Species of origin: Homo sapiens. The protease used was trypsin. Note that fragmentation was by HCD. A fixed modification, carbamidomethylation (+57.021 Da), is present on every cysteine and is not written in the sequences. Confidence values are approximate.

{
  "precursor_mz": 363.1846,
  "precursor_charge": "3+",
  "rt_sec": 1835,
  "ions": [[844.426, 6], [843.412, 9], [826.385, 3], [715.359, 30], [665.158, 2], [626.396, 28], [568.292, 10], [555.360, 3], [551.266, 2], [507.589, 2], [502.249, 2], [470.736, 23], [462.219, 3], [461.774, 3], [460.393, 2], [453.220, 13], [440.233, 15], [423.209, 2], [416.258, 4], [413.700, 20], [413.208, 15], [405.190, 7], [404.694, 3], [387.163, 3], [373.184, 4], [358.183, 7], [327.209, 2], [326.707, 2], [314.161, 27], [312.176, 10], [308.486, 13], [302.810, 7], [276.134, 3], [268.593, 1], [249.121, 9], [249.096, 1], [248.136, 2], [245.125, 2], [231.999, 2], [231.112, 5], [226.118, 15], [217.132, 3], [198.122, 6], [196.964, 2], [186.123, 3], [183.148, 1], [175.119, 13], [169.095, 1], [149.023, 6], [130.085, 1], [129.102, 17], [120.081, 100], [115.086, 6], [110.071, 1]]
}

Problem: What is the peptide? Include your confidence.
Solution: FPQFQQHR 99%

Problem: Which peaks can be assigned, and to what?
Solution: y1+ at 175.119, y2+ at 312.176, y3+ at 440.233, y4+ at 568.292, y5+ at 715.359, y5++ at 358.183, y6+ at 843.412, y7++ at 470.736, y7+++ at 314.161, b2+ at 245.125, b3+ at 373.184, y3-NH3+ at 423.209, y4-NH3+ at 551.266, y4-NH3++ at 276.134, y6-NH3+ at 826.385, y6-NH3++ at 413.700, a2+ at 217.132, int PQ-CO at 198.122, int PQ at 226.118, imm H at 110.071, imm F at 120.081